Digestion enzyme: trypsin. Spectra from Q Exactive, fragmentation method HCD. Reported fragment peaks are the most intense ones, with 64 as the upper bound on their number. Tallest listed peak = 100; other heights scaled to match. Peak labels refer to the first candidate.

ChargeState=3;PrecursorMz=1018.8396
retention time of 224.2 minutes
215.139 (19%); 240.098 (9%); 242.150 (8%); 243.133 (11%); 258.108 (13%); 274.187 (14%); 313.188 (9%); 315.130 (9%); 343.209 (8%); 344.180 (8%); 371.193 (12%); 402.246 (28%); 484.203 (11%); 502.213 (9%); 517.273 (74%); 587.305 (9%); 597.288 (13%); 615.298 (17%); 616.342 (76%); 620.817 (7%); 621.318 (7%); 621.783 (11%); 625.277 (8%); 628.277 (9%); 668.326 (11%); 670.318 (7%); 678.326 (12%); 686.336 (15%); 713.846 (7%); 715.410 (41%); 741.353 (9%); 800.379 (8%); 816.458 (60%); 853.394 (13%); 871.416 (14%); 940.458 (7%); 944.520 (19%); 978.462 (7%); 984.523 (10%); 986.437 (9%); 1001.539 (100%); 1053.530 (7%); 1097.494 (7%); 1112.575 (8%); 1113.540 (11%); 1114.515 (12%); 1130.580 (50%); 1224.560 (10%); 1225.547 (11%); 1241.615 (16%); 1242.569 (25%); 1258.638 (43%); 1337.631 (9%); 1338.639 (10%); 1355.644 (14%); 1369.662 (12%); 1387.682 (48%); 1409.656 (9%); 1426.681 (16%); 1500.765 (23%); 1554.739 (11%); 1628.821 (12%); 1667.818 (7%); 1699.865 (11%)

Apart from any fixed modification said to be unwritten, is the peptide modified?
Yes, list deamidation on N4.

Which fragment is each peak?
274.187 = y(2) +VR, 402.246 = y(3) +Q, 517.273 = y(4) +D, 616.342 = y(5) +V, 715.410 = y(6) +V, 816.458 = y(7) +T, 944.520 = y(8) +Q, 1001.539 = y(9) +G, 1130.580 = y(10) +E, 1258.638 = y(11) +Q, 1387.682 = y(12) +E, 1500.765 = y(13) +L, 1628.821 = y(14) +Q, 1699.865 = y(15) +A, 243.133 = b(2) +EI, 502.213 = b(5) +SN[Deamidated]G, 615.298 = b(6) +I, 686.336 = b(7) +A, 800.379 = b(8) +N, 871.416 = b(9) +A, 986.437 = b(10) +D, 1242.569 = b(12) +QQ, 1355.644 = b(13) +L, 1426.681 = b(14) +A, 1554.739 = b(15) +Q, 1667.818 = b(16) +L, 1112.575 = y(10)-H2O, 1241.615 = y(11)-NH3, 620.817 = y(11)-H2O²⁺, 1369.662 = y(12)-H2O, 484.203 = b(5)-H2O, 597.288 = b(6)-H2O, 668.326 = b(7)-H2O, 1224.560 = b(12)-H2O, 1337.631 = b(13)-H2O, 1409.656 = b(14)-NH3, 215.139 = a(2), 587.305 = a(6), 240.098 = internal-EQ-H2O, 242.150 = internal-QL, 258.108 = internal-EQ, 313.188 = internal-QLA, 315.130 = internal-ADQ, 371.193 = internal-QLE, 621.318 = y(11)-H2O²⁺ 13C, 1338.639 = b(13)-H2O 13C

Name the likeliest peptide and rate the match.
EISN[Deamidated]GIANADQQLAQLEQEGQTVVDQVR
Match confidence: 0.95

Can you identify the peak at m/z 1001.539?
For m/z 1001.539, the assignment is y(9): the last 9 residues (GQTVVDQVR), charge 1+.

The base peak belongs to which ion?
The ion observed at m/z 1001.539 is y(9). It represents the last 9 residues (GQTVVDQVR), charge 1+.

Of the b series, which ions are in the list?
b2, b5, b6, b7, b8, b9, b10, b12, b13, b14, b15 and b16.